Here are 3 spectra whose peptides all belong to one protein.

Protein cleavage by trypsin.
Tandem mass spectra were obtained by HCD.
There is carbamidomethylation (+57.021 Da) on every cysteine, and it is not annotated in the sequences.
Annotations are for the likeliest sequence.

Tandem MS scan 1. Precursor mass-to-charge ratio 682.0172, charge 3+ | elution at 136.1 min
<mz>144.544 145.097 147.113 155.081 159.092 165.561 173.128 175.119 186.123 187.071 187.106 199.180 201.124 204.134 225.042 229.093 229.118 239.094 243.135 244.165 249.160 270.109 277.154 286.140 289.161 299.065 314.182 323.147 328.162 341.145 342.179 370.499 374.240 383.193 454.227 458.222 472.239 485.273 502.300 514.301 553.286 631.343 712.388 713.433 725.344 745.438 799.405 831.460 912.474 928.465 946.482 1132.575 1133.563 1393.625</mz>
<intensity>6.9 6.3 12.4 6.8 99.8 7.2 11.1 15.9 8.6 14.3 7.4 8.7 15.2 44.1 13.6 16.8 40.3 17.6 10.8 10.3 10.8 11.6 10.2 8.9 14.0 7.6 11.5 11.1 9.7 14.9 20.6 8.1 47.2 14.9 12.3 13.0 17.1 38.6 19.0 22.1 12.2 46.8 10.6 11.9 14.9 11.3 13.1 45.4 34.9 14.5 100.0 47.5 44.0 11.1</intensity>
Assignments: y1 +K 147.113; y2 +G 204.134; y4 +GL 374.240; y5 +Q 502.300; y6 +E 631.343; y8 +SL 831.460; y9 +D 946.482; y10 +W 1132.575; b2 +LD 229.118; b5 +ATA 472.239; b9 799.405; b10 +I 912.474; y2-H2O 186.123; y2-NH3 187.106; y5-NH3 485.273; y5-NH3++ 243.135; y9-H2O 928.465; b4-H2O 383.193; b5-H2O 454.227; a2 201.124; int DA 187.071; int GGN 229.093; int VGGN 328.162; int GGNI 342.179; int SLEQ 458.222; immonium W 159.092
Peptide candidates:
1. LDATAVGGNIWDSLEQGLGK (confidence 99%)

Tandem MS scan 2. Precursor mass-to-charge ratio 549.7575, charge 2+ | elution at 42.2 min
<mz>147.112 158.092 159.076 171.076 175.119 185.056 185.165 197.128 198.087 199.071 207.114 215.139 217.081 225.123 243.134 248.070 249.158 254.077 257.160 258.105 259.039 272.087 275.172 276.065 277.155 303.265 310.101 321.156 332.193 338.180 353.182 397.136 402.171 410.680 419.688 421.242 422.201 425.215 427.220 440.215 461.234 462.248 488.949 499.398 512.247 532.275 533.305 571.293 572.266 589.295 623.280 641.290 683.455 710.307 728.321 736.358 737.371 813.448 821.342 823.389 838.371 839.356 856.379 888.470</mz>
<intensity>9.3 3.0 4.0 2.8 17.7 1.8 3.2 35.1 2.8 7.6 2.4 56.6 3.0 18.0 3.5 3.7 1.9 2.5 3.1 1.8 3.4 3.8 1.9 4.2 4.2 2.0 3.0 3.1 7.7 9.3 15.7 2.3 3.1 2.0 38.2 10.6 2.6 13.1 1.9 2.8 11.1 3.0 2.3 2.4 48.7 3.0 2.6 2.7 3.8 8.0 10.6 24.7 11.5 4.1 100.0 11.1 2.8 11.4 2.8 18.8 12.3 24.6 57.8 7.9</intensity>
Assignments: y1 +R 175.119; y2 +Y 338.180; y3 +S 425.215; y4 +S 512.247; y5 +E 641.290; y6 +S 728.321; y7 +Q 856.379; b2 +EI 243.134; y1-NH3 158.092; y2-NH3 321.156; y5-H2O 623.280; y6-H2O 710.307; y7-H2O 838.371; y7-NH3 839.356; y7-H2O++ 419.688; b2-H2O 225.123; b3-H2O 353.182; b4-H2O 440.215; a2 215.139; int SE-H2O 199.071; int SE 217.081
Peptide candidates:
1. EIQSESSYR (confidence 99%)

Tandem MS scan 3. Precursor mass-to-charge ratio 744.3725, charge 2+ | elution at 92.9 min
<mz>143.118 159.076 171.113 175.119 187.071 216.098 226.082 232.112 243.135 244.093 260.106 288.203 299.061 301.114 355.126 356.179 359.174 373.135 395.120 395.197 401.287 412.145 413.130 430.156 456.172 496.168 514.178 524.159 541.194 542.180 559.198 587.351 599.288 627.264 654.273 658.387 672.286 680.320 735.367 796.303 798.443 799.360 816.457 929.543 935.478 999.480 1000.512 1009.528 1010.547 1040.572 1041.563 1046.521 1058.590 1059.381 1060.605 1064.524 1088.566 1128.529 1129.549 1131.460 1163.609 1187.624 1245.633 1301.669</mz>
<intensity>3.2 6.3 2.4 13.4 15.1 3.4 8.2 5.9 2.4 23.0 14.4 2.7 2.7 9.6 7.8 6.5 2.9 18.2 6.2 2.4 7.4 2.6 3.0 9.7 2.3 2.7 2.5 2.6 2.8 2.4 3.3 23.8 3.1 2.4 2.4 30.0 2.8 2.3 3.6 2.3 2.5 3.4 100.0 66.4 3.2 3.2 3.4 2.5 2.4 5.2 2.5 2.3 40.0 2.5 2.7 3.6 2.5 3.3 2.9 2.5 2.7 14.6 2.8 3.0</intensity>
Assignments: y1 +R 175.119; y2 +I 288.203; y3 +I 401.287; y5 +GE 587.351; y6 +A 658.387; y8 +AS 816.457; y9 +L 929.543; y10 +E 1058.590; y11 +E 1187.624; y12 +N 1301.669; b2 +GE 187.071; b3 +N 301.114; b4 +E 430.156; b5 +E 559.198; b6 +L 672.286; y8-H2O 798.443; y10-H2O 1040.572; y10-NH3 1041.563; b4-H2O 412.145; b4-NH3 413.130; b5-H2O 541.194; b6-H2O 654.273; a2 159.076; prec-H2O++ 735.367; int SAG 216.098; int EN-H2O 226.082; int EL 243.135; int EN 244.093; int ENE-H2O 355.126; int ENE 373.135
Peptide candidates:
1. GENEELASAGEIIR (confidence 99%)

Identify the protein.
Uncharacterized protein (B9G79_14770, A0A1Z3NBB9, Bdellovibrio bacteriovorus).

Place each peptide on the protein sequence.
EIQSESSYR (24-32), LDATAVGGNIWDSLEQGLGK (53-72), GENEELASAGEIIR (280-293).

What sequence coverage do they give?
Covered: 43 of 448 residues = 10%.